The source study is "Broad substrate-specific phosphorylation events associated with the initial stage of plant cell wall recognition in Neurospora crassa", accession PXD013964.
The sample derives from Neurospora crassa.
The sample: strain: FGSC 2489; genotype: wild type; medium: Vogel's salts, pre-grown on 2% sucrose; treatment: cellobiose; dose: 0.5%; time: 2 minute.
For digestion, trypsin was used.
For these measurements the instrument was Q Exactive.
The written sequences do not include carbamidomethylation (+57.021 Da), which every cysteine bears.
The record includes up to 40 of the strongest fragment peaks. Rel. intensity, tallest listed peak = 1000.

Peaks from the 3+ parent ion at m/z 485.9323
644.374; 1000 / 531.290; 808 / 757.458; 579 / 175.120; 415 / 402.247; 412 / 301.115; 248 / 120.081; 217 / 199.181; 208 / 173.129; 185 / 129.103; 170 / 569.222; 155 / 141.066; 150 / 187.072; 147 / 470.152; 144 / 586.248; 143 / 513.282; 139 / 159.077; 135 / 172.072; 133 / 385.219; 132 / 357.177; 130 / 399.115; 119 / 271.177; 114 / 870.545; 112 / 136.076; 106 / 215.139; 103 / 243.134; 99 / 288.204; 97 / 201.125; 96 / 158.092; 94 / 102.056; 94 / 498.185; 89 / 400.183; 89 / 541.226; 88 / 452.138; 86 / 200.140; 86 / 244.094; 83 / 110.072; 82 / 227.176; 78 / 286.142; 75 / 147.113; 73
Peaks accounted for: 175.120 is y1, 288.204 is y2, 402.247 is y3, 531.290 is y4, 644.374 is y5, 757.458 is y6, 870.545 is y7, 187.072 is b2, 301.115 is b3, 586.248 is b6, 158.092 is y1-NH3, 271.177 is y2-NH3, 385.219 is y3-NH3, 513.282 is y4-H2O, 470.152 is b5-NH3, 569.222 is b6-NH3, 159.077 is a2, 172.072 is internal NG, 199.181 is internal IL-CO, 215.139 is internal LE-CO, 227.176 is internal IL, 243.134 is internal LE, 244.094 is internal EN, 286.142 is internal GEV, 357.177 is internal LEN, 400.183 is internal NGEV, 102.056 is imm. E
Assignment: ADNGEVILLENLR
Estimated confidence: 99%
Calculated mass: 1454.7729 Da
Explained intensity: 79%
Backbone bonds with an ion: 9 of 12
Organism: Neurospora crassa
Precursor neutral mass: 1454.775 Da
Stretches of unproven order: A1-D2, G4-V6